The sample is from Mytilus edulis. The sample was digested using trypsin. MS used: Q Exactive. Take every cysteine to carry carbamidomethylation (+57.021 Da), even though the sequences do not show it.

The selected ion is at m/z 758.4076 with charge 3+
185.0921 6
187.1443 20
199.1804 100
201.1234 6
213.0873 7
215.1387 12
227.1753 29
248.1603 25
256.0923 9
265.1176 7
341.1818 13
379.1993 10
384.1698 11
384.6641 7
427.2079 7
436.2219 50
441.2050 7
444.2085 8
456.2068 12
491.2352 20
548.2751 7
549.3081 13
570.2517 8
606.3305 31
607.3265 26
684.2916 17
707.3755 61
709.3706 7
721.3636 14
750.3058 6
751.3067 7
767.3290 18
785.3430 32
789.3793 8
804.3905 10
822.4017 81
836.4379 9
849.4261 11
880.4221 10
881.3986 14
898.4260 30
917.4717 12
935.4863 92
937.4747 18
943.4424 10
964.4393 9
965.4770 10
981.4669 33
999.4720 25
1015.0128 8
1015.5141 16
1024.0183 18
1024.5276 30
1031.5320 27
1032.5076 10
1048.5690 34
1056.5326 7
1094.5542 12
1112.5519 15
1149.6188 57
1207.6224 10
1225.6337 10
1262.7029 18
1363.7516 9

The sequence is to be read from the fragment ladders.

A neutral mass of 2272.201 Da follows from the precursor at m/z 758.4076 with charge 3+.

Take water plus a proton (19.018) as the start and read the y series from the C-terminus:
y2 248.1603: +229.1425 = tentatively K + T, order unknown
y3 379.1993: +131.0390 = M
y4 436.2219: +57.0226 = G
y5 549.3081: +113.0862 = L/I
y6 606.3305: +57.0224 = G
y7 707.3755: +101.0450 = T
y8 822.4017: +115.0262 = D
y9 935.4863: +113.0846 = L/I
y10 1048.5690: +113.0827 = L/I
y11 1149.6188: +101.0498 = T
y12 1262.7029: +113.0841 = L/I
y13 1363.7516: +101.0487 = T
Remainder from the last y ion to MH+: 909.46 = unidentified residues

Series: b; read from: N-terminus; start: a proton (1.007):
b2 227.1753: +226.1680 = a gap consistent with L/I + L/I
b 1225.6337: +998.4584 = unidentified residues

The complement of y 1363.7516 lies 683.29 from b 227.1753: unidentified residues

Partial sequence: [gap 226.1680][gap 683.29]TLTLLDTGLGM[gap 229.1425]. L stands for leucine or isoleucine, which have the same mass.

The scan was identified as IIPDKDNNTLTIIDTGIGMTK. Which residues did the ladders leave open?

226.1680 = II (calculated 226.168)
683.29 = PDKDNN (calculated 683.287)
229.1425 = TK (calculated 229.143)
Peptide mass: 2272.198 Da (calculated).

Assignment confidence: confident
Labelled peaks:
internal PD-CO 185.0921
internal TL-CO 187.1443
a2+ 199.1804
internal PD 213.0873
internal TL 215.1387
b2+ 227.1753
y2+ 248.1603
internal PDK 341.1818
y3+ 379.1993
y4+ 436.2219
internal PDKD 456.2068
y5+ 549.3081
internal PDKDN 570.2517
y6+ 606.3305
internal PDKDNN 684.2916
y7+ 707.3755
y8-H2O+ 804.3905
y8+ 822.4017
y9-H2O+ 917.4717
y9+ 935.4863
y19-H2O++ 1015.0128
y19-NH3++ 1015.5141
y19++ 1024.0183
y19++ isotope 1024.5276
y10+ 1048.5690
y11+ 1149.6188
b11-H2O+ 1207.6224
b11+ 1225.6337
y12+ 1262.7029
y13+ 1363.7516